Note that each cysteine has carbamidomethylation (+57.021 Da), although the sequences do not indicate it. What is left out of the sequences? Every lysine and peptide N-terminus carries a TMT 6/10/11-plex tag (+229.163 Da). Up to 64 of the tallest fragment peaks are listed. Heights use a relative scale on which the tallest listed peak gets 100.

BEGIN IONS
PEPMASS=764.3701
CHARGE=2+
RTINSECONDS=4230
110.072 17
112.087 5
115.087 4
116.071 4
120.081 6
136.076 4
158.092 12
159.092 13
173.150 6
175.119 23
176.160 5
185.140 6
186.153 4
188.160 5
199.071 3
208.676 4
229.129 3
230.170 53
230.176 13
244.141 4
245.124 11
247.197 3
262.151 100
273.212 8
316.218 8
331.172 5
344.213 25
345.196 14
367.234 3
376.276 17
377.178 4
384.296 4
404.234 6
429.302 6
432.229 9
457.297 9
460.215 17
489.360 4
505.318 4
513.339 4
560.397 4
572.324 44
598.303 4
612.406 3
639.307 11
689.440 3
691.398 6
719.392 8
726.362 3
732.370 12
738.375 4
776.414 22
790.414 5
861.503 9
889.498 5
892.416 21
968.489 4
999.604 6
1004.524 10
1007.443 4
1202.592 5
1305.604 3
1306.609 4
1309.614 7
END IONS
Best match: NLDFGIDM(+15.99)DSR - firm, 99%
Modifications: oxidation on M8
Chemical formula: C61[13C]4H103N16[15N]O23S
Precursor mass error: +1.2 ppm
Source protein: ATP-binding cassette sub-family F member 1 (ABCF1, Q8NE71)
Species: Homo sapiens
Fragment matches: 175.119 y1 | 262.151 y2 | 377.178 y3 | 344.213 b1 | 457.297 b2 | 572.324 b3 | 719.392 b4 | 776.414 b5 | 889.498 b6 | 1004.524 b7 | 158.092 y1-NH3 | 244.141 y2-H2O | 245.124 y2-NH3 | 460.215 y4-CH4SO | 892.416 y8-CH4SO | 1007.443 y9-CH4SO | 1202.592 b9-CH4SO | 316.218 a1 | 429.302 a2 | 691.398 a4 | 861.503 a6 | 732.370 p-CH4SO++ | 112.087 immonium R-NH3 | 120.081 immonium F | 230.170 tag ion

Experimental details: Sample from Homo sapiens. Proteins were digested with trypsin. Recorded with HCD fragmentation (instrument: Q Exactive HF).